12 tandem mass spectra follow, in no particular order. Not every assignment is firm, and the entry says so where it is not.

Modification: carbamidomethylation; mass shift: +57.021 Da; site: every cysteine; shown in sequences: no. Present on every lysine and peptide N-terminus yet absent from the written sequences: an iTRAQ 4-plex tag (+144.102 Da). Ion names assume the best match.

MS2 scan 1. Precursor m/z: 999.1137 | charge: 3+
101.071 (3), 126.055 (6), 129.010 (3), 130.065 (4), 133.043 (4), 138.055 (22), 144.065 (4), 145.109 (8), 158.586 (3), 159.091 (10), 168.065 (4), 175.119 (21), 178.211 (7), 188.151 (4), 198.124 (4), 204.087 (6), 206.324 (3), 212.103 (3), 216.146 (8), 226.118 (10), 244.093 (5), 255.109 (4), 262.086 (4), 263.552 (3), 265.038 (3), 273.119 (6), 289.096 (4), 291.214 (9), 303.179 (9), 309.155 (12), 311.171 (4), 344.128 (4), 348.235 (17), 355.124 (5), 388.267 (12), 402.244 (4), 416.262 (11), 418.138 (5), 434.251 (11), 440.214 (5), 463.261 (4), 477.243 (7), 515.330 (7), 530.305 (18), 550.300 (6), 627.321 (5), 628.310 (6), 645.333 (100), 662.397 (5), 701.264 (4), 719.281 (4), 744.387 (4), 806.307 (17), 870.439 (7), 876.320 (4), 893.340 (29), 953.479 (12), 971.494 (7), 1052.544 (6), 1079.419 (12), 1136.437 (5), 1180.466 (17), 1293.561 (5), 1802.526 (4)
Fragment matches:
m/z 175.119: y1 +R
m/z 719.281: y6
m/z 806.307: y7 +S
m/z 893.340: y8 +S
m/z 1079.419: y9 +W
m/z 1180.466: y10 +T
m/z 1293.561: y11 +L
m/z 216.146: b1 +A
m/z 303.179: b2 +S
m/z 416.262: b3 +L
m/z 530.305: b4 +N
m/z 645.333: b5 +D
m/z 870.439: b7 +PQ
m/z 971.494: b8 +T
m/z 701.264: y6-H2O
m/z 876.320: y8-NH3
m/z 627.321: b5-H2O
m/z 628.310: b5-NH3
m/z 953.479: b8-H2O
m/z 1052.544: b9-H2O
m/z 188.151: a1
m/z 388.267: a3
m/z 198.124: internal PQ-CO
m/z 226.118: internal PQ
m/z 244.093: internal EN
m/z 262.086: internal TC
m/z 289.096: internal CQ
m/z 418.138: internal CQE
m/z 440.214: internal LNDP
m/z 101.071: immonium Q
m/z 133.043: immonium C(cam)
m/z 159.091: immonium W
m/z 145.109: tag ion
Candidate sequences: {"ASLNDPQTVTCQENLTWSSTN[Ammonia-loss]GCER": "fair"}

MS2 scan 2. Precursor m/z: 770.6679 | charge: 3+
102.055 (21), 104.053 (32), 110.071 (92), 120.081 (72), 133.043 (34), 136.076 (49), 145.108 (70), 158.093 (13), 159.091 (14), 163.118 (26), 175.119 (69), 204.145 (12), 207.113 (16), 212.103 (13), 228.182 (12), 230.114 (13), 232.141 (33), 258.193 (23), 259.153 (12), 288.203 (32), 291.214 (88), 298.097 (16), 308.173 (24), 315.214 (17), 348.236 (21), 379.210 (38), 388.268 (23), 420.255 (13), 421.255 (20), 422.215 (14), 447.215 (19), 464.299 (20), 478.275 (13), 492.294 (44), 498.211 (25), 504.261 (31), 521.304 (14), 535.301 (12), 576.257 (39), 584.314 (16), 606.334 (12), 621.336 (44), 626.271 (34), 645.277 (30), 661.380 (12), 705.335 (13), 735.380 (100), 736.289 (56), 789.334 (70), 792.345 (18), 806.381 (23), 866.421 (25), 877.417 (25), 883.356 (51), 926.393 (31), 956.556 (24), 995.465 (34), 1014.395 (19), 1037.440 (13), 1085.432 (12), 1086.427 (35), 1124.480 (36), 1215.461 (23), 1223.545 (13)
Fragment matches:
m/z 175.119: y1 +R
m/z 288.203: y2 +I
m/z 705.335: y5 +CQE
m/z 806.381: y6 +T
m/z 877.417: y7 +A
m/z 1037.440: y8 +C
m/z 1124.480: y9 +S
m/z 1223.545: y10 +V
m/z 447.215: b3 +ACA
m/z 576.257: b4 +E
m/z 736.289: b5 +C
m/z 883.356: b6 +F
m/z 1014.395: b7 +M
m/z 1085.432: b8 +A
m/z 158.093: y1-NH3
m/z 102.055: immonium E
m/z 104.053: immonium M
m/z 120.081: immonium F
m/z 133.043: immonium C(cam)
m/z 145.108: tag ion
m/z 1086.427: b8 M+1
Candidate sequences: {"ACAECFMAVSCATCQEIR as its M+2 isotope": "firm"}

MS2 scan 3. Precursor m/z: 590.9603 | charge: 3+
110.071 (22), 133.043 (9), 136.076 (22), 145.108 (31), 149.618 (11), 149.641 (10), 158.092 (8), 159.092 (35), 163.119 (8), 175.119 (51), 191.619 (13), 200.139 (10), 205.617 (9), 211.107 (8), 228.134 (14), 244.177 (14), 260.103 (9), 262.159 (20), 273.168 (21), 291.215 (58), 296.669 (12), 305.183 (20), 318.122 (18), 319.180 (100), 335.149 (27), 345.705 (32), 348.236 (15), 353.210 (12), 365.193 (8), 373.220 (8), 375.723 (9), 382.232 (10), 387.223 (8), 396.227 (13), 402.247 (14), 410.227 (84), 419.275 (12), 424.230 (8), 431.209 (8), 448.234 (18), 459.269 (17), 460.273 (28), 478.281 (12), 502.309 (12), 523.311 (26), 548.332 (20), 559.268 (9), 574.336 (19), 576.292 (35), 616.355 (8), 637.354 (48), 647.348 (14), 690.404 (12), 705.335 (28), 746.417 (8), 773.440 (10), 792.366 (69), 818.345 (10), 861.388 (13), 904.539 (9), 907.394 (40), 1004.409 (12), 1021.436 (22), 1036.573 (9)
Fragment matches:
m/z 175.119: y1 +R
m/z 335.149: y2 +C
m/z 448.234: y3 +L
m/z 576.292: y4 +Q
m/z 705.335: y5 +E
m/z 792.366: y6 +S
m/z 907.394: y7 +N[Deamidated]
m/z 1021.436: y8 +N
m/z 273.168: b1 +Q
m/z 410.227: b2 +H
m/z 205.617: b2^2
m/z 523.311: b3 +L
m/z 262.159: b3^2
m/z 637.354: b4 +N
m/z 319.180: b4^2
m/z 375.723: b5^2 +L
m/z 158.092: y1-NH3
m/z 318.122: y2-NH3
m/z 431.209: y3-NH3
m/z 559.268: y4-NH3
m/z 1004.409: y8-NH3
m/z 424.230: b6-NH3^2
m/z 382.232: a2
m/z 200.139: internal LN-CO
m/z 228.134: internal LN
m/z 365.193: internal HLN
m/z 478.281: internal HLNL
m/z 110.071: immonium H
m/z 133.043: immonium C(cam)
m/z 145.108: tag ion
Candidate sequences: {"QHLNLNN[Deamidated]SEQLCR": "firm"}

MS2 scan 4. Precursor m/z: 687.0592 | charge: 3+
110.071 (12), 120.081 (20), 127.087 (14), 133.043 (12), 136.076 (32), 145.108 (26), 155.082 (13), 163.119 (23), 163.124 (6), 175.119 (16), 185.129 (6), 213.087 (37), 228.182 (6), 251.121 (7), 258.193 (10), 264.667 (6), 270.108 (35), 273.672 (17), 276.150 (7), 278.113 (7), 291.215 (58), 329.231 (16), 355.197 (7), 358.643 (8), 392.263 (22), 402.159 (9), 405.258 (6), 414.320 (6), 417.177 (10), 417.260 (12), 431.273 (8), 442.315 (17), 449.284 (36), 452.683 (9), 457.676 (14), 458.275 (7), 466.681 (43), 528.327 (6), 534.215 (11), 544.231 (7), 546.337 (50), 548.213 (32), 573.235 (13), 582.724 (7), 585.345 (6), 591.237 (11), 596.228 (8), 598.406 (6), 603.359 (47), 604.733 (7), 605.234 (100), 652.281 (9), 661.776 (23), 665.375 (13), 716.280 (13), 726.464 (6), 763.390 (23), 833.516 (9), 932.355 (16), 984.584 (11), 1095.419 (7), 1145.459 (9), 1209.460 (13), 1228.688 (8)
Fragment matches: nothing assigned
Candidate sequences: not identified

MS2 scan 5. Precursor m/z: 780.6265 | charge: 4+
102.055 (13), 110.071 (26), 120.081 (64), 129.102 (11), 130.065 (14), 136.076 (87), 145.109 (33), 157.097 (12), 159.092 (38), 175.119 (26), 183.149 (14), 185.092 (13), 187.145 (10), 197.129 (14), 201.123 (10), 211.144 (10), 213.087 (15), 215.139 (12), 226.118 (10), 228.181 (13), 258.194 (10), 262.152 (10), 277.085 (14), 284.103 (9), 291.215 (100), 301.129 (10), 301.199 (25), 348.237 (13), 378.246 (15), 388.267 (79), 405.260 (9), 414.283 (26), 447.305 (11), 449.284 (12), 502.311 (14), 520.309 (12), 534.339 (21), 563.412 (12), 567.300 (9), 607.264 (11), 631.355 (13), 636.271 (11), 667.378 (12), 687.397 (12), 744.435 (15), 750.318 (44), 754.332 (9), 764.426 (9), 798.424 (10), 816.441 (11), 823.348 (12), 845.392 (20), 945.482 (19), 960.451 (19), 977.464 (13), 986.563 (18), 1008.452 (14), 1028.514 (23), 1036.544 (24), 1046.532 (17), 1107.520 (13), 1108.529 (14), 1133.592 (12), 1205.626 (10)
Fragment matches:
m/z 291.215: y1 +K
m/z 447.305: y3 +GV
m/z 534.339: y4 +S
m/z 764.426: y6 +TE
m/z 1205.626: y10
m/z 636.271: b5
m/z 750.318: b6 +N
m/z 960.451: b8 +PL
m/z 1107.520: b9 +F
m/z 102.055: immonium E
m/z 120.081: immonium F
m/z 136.076: immonium Y
m/z 145.109: tag ion
m/z 1108.529: b9 M+1
Candidate sequences: {"DGFGDNPLFYCLVAEAPSEQTESGVK as its M+1 isotope": "good"}

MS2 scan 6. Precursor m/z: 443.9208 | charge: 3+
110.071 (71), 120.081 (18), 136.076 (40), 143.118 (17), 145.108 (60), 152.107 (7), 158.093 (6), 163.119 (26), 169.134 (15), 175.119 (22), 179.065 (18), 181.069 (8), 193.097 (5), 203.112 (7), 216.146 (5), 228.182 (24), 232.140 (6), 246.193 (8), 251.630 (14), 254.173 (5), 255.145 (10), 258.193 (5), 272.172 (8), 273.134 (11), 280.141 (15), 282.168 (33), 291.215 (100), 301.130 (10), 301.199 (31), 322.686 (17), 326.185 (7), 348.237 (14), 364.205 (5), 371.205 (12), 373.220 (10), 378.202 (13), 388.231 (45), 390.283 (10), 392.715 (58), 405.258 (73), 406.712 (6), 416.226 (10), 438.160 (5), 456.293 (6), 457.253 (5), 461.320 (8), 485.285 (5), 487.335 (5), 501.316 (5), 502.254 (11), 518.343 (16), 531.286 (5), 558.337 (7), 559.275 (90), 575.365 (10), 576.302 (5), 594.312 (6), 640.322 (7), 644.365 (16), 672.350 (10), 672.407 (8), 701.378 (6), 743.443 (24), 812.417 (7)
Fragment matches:
m/z 291.215: y1 +K
m/z 405.258: y2 +N
m/z 518.343: y3 +L
m/z 575.365: y4 +G
m/z 282.168: b1 +H
m/z 502.254: b3 +YG
m/z 251.630: b3^2
m/z 559.275: b4 +G
m/z 280.141: b4^2
m/z 378.202: b6^2 +LT[Dehydrated]
m/z 812.417: b7 +G
m/z 406.712: b7^2
m/z 388.231: y2-NH3
m/z 501.316: y3-NH3
m/z 558.337: y4-NH3
m/z 254.173: a1
m/z 110.071: immonium H
m/z 136.076: immonium Y
m/z 145.108: tag ion
Candidate sequences: {"HYGGLT[Dehydrated]GLNK": "good"}

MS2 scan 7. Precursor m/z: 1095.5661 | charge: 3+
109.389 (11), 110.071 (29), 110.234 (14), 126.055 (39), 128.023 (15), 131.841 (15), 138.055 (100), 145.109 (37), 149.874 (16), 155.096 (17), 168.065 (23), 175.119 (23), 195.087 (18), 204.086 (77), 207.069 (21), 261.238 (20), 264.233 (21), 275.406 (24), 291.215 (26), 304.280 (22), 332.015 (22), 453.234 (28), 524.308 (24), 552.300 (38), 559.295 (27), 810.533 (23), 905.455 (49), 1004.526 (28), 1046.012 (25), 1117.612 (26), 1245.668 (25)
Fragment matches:
m/z 175.119: y1 +R
m/z 559.295: y6
m/z 905.455: y10
m/z 1004.526: y11 +V
m/z 1117.612: y12 +L
m/z 1245.668: y13 +Q
m/z 453.234: b3 +NHG
m/z 552.300: b4 +V
m/z 524.308: a4
m/z 110.071: immonium H
m/z 145.109: tag ion
Candidate sequences: {"NHGVVM[Oxidation]PDANKENTLNQLVGAAFGAAGQR as its M+1 isotope": "fair", "NHGVVMP[Oxidation]DANKENTLNQLVGAAFGAAGQR as its M+1 isotope": "speculative", "NHGVVM[Oxidation]PDANKENTLN[Deamidated]QLVGAAFGAAGQR": "speculative"}

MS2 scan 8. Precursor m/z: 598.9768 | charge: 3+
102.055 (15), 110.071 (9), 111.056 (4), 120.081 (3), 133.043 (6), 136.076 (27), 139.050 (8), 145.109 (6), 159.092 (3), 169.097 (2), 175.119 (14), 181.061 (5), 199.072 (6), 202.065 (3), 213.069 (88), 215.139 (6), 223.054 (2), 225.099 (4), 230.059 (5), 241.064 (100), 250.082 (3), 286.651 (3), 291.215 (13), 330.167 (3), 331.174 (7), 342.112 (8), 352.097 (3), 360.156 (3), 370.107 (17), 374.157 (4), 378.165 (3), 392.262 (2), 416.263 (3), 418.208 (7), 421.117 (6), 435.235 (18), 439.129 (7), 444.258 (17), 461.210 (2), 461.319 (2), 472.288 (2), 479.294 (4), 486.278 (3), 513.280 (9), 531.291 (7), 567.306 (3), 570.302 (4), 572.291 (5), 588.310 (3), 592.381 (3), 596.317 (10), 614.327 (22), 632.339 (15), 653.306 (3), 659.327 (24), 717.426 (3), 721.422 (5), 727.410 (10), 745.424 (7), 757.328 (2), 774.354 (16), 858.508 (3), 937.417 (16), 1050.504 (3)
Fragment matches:
m/z 175.119: y1 +R
m/z 435.235: y3 +PY
m/z 572.291: y4 +H
m/z 286.651: y4^2
m/z 659.327: y5 +S
m/z 330.167: y5^2
m/z 774.354: y6 +N[Deamidated]
m/z 937.417: y7 +Y
m/z 1050.504: y8 +L
m/z 331.174: b2 +GE
m/z 444.258: b3 +L
m/z 531.291: b4 +S
m/z 632.339: b5 +T
m/z 745.424: b6 +L
m/z 858.508: b7 +L
m/z 418.208: y3-NH3
m/z 757.328: y6-NH3
m/z 513.280: b4-H2O
m/z 614.327: b5-H2O
m/z 727.410: b6-H2O
m/z 416.263: a3
m/z 717.426: a6
m/z 102.055: immonium E
m/z 110.071: immonium H
m/z 136.076: immonium Y
m/z 145.109: tag ion
Candidate sequences: {"GELSTLLYN[Deamidated]SHPYR": "firm"}

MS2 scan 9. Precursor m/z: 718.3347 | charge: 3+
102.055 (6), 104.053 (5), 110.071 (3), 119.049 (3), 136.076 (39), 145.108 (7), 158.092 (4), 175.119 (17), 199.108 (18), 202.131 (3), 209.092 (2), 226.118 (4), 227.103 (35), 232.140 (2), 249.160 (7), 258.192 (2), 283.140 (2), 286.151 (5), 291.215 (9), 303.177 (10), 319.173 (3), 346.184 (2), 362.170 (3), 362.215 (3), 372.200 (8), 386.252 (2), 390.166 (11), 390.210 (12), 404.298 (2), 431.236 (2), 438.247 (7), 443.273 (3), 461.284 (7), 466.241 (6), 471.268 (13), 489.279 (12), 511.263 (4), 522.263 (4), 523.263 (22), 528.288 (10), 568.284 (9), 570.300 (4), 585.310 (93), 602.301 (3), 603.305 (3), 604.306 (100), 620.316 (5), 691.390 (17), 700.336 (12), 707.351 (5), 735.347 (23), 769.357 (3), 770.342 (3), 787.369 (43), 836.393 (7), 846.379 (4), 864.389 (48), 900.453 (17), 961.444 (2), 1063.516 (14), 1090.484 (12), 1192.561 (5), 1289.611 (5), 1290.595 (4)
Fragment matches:
m/z 175.119: y1 +R
m/z 431.236: y3 +QQ
m/z 528.288: y4 +P
m/z 585.310: y5 +G
m/z 700.336: y6 +D
m/z 787.369: y7 +S
m/z 900.453: y8 +I
m/z 1063.516: y9 +Y
m/z 1192.561: y10 +E
m/z 1289.611: y11 +P
m/z 202.131: b1 +G
m/z 303.177: b2 +T
m/z 390.210: b3 +S
m/z 489.279: b4 +V
m/z 604.306: b5 +D
m/z 735.347: b6 +M
m/z 864.389: b7 +E
m/z 961.444: b8 +P
m/z 1090.484: b9 +E
m/z 158.092: y1-NH3
m/z 286.151: y2-NH3
m/z 511.263: y4-NH3
m/z 568.284: y5-NH3
m/z 769.357: y7-H2O
m/z 770.342: y7-NH3
m/z 372.200: b3-H2O
m/z 471.268: b4-H2O
m/z 846.379: b7-H2O
m/z 362.215: a3
m/z 461.284: a4
m/z 707.351: a6
m/z 836.393: a7
m/z 199.108: internal EP-CO
m/z 209.092: internal EP-H2O
m/z 226.118: internal PQ
m/z 227.103: internal EP
m/z 283.140: internal GPQ
m/z 390.166: internal PEY
m/z 102.055: immonium E
m/z 104.053: immonium M
m/z 136.076: immonium Y
m/z 145.108: tag ion
Candidate sequences: {"GTSVDMEPEYISDGPQQR": "firm"}

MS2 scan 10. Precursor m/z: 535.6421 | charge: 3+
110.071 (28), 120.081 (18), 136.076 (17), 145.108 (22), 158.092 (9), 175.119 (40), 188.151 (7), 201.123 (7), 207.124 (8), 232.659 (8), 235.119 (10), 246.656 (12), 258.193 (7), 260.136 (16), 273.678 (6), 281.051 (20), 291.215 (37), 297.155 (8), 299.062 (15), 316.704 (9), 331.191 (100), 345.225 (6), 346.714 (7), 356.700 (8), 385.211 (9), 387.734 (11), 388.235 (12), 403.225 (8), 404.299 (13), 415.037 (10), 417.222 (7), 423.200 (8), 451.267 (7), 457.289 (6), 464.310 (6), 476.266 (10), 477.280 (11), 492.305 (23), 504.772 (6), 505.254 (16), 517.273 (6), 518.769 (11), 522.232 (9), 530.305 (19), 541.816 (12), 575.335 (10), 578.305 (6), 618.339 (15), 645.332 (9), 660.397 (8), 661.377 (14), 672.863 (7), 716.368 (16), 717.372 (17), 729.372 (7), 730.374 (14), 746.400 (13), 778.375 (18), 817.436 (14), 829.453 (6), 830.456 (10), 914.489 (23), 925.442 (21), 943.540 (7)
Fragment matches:
m/z 175.119: y1 +R
m/z 417.222: y3 +QN
m/z 530.305: y4 +L
m/z 645.332: y5 +D
m/z 716.368: y6 +A
m/z 829.453: y7 +L
m/z 273.678: b2^2 +KE
m/z 661.377: b3 +D
m/z 331.191: b3^2
m/z 387.734: b4^2 +I
m/z 158.092: y1-NH3
m/z 145.108: tag ion
m/z 388.235: b4^2 M+1
m/z 717.372: y6 M+1
m/z 830.456: y7 M+1
Candidate sequences: {"KEDILADLQNR as its M+2 isotope": "firm"}

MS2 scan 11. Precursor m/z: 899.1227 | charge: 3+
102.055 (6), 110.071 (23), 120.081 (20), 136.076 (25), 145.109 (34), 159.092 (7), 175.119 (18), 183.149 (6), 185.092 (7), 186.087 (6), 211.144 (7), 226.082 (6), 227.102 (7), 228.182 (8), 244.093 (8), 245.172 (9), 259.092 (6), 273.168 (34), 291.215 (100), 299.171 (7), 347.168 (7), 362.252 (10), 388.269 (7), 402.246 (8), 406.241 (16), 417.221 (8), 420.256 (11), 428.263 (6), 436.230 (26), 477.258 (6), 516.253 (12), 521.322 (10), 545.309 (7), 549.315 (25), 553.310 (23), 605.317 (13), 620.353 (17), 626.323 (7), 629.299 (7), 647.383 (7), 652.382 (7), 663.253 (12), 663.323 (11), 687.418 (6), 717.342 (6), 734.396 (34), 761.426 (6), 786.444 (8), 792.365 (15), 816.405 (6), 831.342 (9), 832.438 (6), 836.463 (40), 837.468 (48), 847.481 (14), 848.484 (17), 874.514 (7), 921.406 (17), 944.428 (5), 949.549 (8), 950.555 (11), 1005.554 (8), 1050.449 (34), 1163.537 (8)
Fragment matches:
m/z 291.215: y1 +K
m/z 420.256: y2 +E
m/z 647.383: y4 +NL
m/z 761.426: y5 +N
m/z 874.514: y6 +L
m/z 1005.554: y7 +M
m/z 273.168: b1 +Q
m/z 516.253: b3 +QD
m/z 663.323: b4 +F
m/z 792.365: b5 +E
m/z 921.406: b6 +E
m/z 1050.449: b7 +E
m/z 1163.537: b8 +L
m/z 402.246: y2-H2O
m/z 245.172: a1
m/z 102.055: immonium E
m/z 120.081: immonium F
m/z 145.109: tag ion
Candidate sequences: {"QQDFEEELAVNEIMLNNLEK as its M+1 isotope": "good"}

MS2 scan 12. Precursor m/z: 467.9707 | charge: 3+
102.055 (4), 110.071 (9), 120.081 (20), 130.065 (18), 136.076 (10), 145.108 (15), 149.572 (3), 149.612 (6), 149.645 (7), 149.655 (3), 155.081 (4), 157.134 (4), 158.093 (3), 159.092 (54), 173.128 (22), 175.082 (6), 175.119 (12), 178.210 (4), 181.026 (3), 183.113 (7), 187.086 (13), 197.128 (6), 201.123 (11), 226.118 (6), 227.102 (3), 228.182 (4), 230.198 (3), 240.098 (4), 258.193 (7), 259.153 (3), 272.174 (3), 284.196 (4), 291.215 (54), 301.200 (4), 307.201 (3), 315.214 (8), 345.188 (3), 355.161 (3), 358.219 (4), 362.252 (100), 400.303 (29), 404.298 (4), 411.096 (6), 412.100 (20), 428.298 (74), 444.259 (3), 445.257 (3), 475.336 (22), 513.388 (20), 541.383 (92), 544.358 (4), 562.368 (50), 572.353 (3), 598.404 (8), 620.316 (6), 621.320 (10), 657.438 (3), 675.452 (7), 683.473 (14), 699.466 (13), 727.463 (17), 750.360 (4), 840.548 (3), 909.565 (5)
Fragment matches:
m/z 291.215: y1 +K
m/z 362.252: y2 +A
m/z 475.336: y3 +L
m/z 562.368: y4 +S
m/z 675.452: y5 +L
m/z 544.358: y8^2 +LLW
m/z 258.193: b1 +L
m/z 315.214: b2 +G
m/z 428.298: b3 +L
m/z 541.383: b4 +L
m/z 727.463: b5 +W
m/z 840.548: b6 +L
m/z 657.438: y5-H2O
m/z 909.565: b7-H2O
m/z 230.198: a1
m/z 400.303: a3
m/z 513.388: a4
m/z 699.466: a5
m/z 173.128: internal LS-CO
m/z 183.113: internal LS-H2O
m/z 201.123: internal LS
m/z 284.196: internal GLL
m/z 159.092: immonium W
m/z 145.108: tag ion
Candidate sequences: {"LGLLWLSLAK": "good"}

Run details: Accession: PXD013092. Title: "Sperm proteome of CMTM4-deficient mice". The analysed material came from Mus musculus. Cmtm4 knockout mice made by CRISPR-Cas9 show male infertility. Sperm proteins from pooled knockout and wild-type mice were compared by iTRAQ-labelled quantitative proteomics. The enzyme used for digestion was trypsin. These spectra were measured on Q Exactive.